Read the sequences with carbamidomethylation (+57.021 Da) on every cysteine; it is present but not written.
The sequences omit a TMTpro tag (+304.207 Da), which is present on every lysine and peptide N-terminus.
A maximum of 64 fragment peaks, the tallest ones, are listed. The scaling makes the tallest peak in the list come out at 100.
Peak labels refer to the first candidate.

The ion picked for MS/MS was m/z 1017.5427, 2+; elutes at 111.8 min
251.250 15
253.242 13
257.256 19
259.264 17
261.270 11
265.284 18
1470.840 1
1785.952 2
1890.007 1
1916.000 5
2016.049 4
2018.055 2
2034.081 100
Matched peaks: 1470.840 b8, 1785.952 b11, 2034.081 p
Possible peptides:
#1 SFVDKVGESNNMV | low, 60%
#2 something unlisted | low, 40%
Precursor neutral mass: 2033.071 Da

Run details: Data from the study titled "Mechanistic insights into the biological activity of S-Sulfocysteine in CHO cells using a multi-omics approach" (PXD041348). Biological source: Cricetulus griseus. Recorded for this sample: run type: fraction series; strain: CHO-K1 GS; material: cells; extract: tryptic peptides, high pH reversed-phase fraction; fraction: fraction 3. Digestion was done with trypsin. The instrument in this experiment was timsTOF Pro.